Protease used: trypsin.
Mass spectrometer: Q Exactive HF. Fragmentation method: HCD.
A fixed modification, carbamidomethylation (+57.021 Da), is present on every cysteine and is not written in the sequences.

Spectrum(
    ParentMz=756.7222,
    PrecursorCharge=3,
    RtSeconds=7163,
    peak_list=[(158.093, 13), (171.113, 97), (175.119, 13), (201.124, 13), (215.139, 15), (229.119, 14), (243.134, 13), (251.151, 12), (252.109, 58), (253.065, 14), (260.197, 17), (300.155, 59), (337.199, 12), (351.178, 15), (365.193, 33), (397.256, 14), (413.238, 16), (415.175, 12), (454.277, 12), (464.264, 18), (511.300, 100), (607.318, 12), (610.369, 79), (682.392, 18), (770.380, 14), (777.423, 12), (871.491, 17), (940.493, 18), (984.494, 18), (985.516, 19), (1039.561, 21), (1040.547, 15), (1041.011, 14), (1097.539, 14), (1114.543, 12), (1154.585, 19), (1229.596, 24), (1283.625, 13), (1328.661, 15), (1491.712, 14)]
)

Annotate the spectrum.
171.113 is b2, 201.124 is internal VE-CO, 215.139 is internal EL-CO, 229.119 is internal VE, 243.134 is internal EL, 251.151 is internal HL, 252.109 is internal NH, 260.197 is y2, 300.155 is b3, 351.178 is internal VGGH, 365.193 is internal LNH, 397.256 is y3, 413.238 is b4, 415.175 is internal NHY, 454.277 is y4, 511.300 is y5, 610.369 is y6, 777.423 is b7, 871.491 is y8, 940.493 is b8, 985.516 is y9, 1039.561 is b9, 1041.011 is y18-NH3²⁺, 1097.539 is y10-NH3, 1154.585 is b10, 1229.596 is y11, 1283.625 is b11, 1328.661 is y12, 1491.712 is y13

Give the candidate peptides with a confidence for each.
AVELLNHYVDENNFVGGHLK - near certain, 99%

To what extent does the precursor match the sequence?
Taking 756.7184 as the calculated m/z, the error equals +5.0 ppm.

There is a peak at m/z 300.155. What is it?
m/z 300.155 is due to b3, that is, the first 3 residues (AVE), charge 1+.

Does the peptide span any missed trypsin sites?
Zero.